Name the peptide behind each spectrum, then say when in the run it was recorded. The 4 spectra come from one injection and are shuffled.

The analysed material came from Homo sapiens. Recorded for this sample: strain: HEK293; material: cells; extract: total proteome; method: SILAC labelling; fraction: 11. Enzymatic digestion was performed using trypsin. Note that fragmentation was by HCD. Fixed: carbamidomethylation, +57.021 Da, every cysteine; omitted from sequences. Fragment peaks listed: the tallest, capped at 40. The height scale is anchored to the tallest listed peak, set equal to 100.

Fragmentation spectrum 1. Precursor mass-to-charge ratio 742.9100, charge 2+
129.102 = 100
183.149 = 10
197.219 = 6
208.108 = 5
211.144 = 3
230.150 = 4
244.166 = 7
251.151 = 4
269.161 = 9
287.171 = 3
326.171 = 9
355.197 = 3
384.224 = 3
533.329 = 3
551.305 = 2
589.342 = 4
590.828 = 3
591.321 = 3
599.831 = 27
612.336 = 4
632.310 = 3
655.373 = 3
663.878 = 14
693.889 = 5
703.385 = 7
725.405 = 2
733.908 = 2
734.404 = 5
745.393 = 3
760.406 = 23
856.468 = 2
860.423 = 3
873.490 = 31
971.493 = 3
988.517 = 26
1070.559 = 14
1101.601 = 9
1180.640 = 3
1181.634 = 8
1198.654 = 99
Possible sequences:
* GTKPIDLGNGQTRK: 0.99
Peaks accounted for: 129.102 is y1-H2O | 183.149 is PI-CO internal | 211.144 is PI internal | 230.150 is TK internal | 269.161 is b3-H2O | 287.171 is b3 | 326.171 is PID internal | 384.224 is b4 | 551.305 is y10++ | 589.342 is y5 | 590.828 is y11-H2O++ | 591.321 is y11-NH3++ | 599.831 is y11++ | 612.336 is b6 | 663.878 is y12++ | 703.385 is y6 | 733.908 is prec-H2O++ | 734.404 is prec-NH3++ | 760.406 is y7 | 856.468 is y8-NH3 | 873.490 is y8 | 971.493 is y9-NH3 | 988.517 is y9 | 1101.601 is y10 | 1180.640 is y11-H2O | 1181.634 is y11-NH3 | 1198.654 is y11
RT: 10.2 min

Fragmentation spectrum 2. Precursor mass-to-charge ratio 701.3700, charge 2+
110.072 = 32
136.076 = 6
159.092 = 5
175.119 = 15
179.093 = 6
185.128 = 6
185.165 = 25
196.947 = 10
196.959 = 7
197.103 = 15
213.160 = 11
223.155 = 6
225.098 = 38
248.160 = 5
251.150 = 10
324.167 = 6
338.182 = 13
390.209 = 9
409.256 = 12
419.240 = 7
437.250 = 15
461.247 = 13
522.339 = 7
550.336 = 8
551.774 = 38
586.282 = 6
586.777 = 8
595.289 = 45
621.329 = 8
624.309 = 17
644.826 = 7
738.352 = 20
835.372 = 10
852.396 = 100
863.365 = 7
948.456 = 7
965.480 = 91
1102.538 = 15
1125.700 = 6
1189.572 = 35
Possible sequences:
* LVSHLNNYASQR: 0.90
Peaks accounted for: 110.072 is imm H | 136.076 is imm Y | 175.119 is y1 | 185.165 is a2 | 197.103 is SH-CO internal | 213.160 is b2 | 223.155 is HL-CO internal | 225.098 is SH internal | 251.150 is HL internal | 324.167 is VSH internal | 338.182 is SHL internal | 390.209 is y3 | 409.256 is a4 | 419.240 is b4-H2O | 437.250 is b4 | 461.247 is y4 | 522.339 is a5 | 550.336 is b5 | 551.774 is y9++ | 586.282 is y10-H2O++ | 586.777 is y10-NH3++ | 595.289 is y10++ | 624.309 is y5 | 644.826 is y11++ | 738.352 is y6 | 835.372 is y7-NH3 | 852.396 is y7 | 948.456 is y8-NH3 | 965.480 is y8 | 1102.538 is y9 | 1189.572 is y10
RT: 20.3 min

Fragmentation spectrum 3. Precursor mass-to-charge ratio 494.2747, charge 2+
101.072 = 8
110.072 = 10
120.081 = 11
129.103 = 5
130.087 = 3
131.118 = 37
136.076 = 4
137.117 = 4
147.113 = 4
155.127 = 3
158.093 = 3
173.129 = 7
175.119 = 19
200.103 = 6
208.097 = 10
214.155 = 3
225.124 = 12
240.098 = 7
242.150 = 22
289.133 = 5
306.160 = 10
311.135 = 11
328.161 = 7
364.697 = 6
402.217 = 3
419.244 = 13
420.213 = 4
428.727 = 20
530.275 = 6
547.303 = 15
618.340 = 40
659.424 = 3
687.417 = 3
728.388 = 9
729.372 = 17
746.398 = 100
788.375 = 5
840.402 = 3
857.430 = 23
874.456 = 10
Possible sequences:
* LQQAQLMR: 0.98
Peaks accounted for: 101.072 is imm Q | 158.093 is y1-NH3 | 175.119 is y1 | 200.103 is QA internal | 214.155 is a2 | 225.124 is b2-NH3 | 242.150 is b2 | 289.133 is y2-NH3 | 306.160 is y2 | 328.161 is QQA internal | 402.217 is y3-NH3 | 419.244 is y3 | 530.275 is y4-NH3 | 547.303 is y4 | 618.340 is y5 | 729.372 is y6-NH3 | 746.398 is y6 | 857.430 is y7-NH3 | 874.456 is y7
RT: 22.3 min

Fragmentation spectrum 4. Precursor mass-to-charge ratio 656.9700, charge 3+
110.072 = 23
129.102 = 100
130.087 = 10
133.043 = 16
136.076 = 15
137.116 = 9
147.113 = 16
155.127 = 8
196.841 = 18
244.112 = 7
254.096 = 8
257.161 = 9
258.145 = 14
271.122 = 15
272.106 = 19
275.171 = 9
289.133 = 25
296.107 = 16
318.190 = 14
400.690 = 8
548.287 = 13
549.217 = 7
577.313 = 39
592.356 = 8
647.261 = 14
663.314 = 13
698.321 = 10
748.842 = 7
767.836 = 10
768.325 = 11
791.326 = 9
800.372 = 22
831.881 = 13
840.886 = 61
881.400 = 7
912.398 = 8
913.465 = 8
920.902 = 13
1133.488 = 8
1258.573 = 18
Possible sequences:
* KCPSTHSEELHDCIQK: 0.99
Peaks accounted for: 110.072 is imm H | 129.102 is y1-H2O | 130.087 is y1-NH3 | 133.043 is imm C(cam) | 147.113 is y1 | 257.161 is y2-H2O | 258.145 is y2-NH3 | 271.122 is b2-H2O | 272.106 is b2-NH3 | 275.171 is y2 | 289.133 is b2 | 400.690 is y6++ | 548.287 is y4 | 663.314 is y5 | 698.321 is y11++ | 748.842 is y12++ | 791.326 is b13++ | 800.372 is y6 | 831.881 is y14-H2O++ | 840.886 is y14++ | 913.465 is y7 | 920.902 is y15++ | 1258.573 is y10
RT: 12.6 min